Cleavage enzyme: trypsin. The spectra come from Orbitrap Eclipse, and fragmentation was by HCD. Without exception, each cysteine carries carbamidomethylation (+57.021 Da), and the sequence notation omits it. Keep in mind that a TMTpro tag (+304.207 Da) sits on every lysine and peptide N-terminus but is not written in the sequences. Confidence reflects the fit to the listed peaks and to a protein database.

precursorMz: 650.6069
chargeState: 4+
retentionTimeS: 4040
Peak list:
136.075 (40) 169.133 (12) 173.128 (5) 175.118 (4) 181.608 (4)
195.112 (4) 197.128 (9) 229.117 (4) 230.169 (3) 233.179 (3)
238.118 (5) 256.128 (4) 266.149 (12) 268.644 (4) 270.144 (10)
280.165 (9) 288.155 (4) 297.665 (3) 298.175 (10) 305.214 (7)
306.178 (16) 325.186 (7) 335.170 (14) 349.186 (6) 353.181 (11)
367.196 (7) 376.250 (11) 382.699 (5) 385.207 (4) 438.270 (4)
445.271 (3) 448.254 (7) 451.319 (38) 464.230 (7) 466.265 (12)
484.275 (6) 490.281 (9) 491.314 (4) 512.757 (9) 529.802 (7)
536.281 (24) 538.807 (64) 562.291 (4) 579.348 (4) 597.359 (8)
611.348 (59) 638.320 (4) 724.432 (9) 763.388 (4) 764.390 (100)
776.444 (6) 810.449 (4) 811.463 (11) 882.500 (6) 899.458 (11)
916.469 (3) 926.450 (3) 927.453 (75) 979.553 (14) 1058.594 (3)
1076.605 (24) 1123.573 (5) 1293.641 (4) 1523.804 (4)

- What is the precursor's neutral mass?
  The value is 2598.398 Da, the product of (m/z − 1.00728) and 4.

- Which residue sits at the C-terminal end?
  K, that is, lysine.

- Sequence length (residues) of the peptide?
  18 residues long.

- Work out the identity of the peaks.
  {"y1 +K": 451.319, "y2 +C": 611.348, "y2++": 306.178, "y3 +L": 724.432, "y4 +S": 811.463, "y5 +A": 882.500, "y6 +P": 979.553, "y6++": 490.281, "y7 +P": 1076.605, "y7++": 538.807, "b1 +A": 376.250, "b2 +C": 536.281, "b4 +LD": 764.390, "b5 +Y": 927.453, "b7 +PV": 1123.573, "b11": 1523.804, "y2-NH3++": 297.665, "y7-H2O": 1058.594, "y7-H2O++": 529.802, "b9-H2O": 1293.641, "a5": 899.458, "internal PV-CO": 169.133, "internal PP": 195.112, "internal PV": 197.128, "internal LD": 229.117, "internal PAS-H2O": 238.118, "internal PAS": 256.128, "internal PPA": 266.149, "internal VTS-H2O": 270.144, "internal PVT-H2O": 280.165, "internal VTS": 288.155, "internal PVT": 298.175, "internal PPAS": 353.181, "internal PVTS": 385.207, "internal PPASL": 466.265, "internal PVTSV": 484.275, "internal PVTSVL": 597.359, "imm Y": 136.075, "tag ion": 305.214}

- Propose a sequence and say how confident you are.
  ACLDYPVTSVLPPASLCK
Reliability: secure, 99%
Alternatives: none in contention

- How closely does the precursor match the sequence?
  m/z calculated: 650.6084. Resulting error: -2.4 ppm.